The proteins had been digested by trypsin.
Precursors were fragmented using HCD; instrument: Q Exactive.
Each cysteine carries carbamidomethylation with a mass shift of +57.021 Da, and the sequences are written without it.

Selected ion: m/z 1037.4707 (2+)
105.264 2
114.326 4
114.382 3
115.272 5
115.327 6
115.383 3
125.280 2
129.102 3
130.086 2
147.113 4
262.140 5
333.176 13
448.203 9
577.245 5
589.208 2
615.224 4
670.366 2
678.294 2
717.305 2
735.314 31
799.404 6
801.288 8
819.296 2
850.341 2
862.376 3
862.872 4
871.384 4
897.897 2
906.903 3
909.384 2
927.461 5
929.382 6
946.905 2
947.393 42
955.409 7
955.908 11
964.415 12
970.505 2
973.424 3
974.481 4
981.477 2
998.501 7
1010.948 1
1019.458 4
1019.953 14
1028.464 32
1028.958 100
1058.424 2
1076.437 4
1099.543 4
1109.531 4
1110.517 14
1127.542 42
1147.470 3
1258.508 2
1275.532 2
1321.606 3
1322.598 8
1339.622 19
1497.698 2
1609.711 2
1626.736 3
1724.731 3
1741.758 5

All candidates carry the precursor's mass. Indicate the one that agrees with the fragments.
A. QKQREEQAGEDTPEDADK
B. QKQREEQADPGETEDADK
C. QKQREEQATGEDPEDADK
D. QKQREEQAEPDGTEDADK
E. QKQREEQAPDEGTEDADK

Chosen: D (QKQREEQAEPDGTEDADK).

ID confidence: confident
Fragment ions: y1 at 147.11, y2 at 262.14, y3 at 333.18, y4 at 448.20, y5 at 577.25, y6 at 678.29, y7 at 735.31, y8 at 850.34, y9 at 947.39, y10 at 1076.44, y11 at 1147.47, y12 at 1275.53, y16(2+) at 909.38, b5 at 670.37, b6 at 799.40, b7 at 927.46, b8 at 998.50, b9 at 1127.54, b11 at 1339.62, b13 at 1497.70, b14 at 1626.74, b15 at 1741.76, b15(2+) at 871.38, b16(2+) at 906.90, b17(2+) at 964.42, y1-H2O at 129.10, y1-NH3 at 130.09, y7-H2O at 717.31, y9-H2O at 929.38, y10-H2O at 1058.42, y12-NH3 at 1258.51, b8-NH3 at 981.48, b9-H2O at 1109.53, b9-NH3 at 1110.52, b11-H2O at 1321.61, b11-NH3 at 1322.60, b14-NH3 at 1609.71, b15-NH3 at 1724.73, b15-H2O(2+) at 862.38, b15-NH3(2+) at 862.87, b16-H2O(2+) at 897.90, b17-H2O(2+) at 955.41, b17-NH3(2+) at 955.91, a8 at 970.51, a9 at 1099.54, parent-H2O(2+) at 1028.46, parent-NH3(2+) at 1028.96, internal PDGTED at 615.22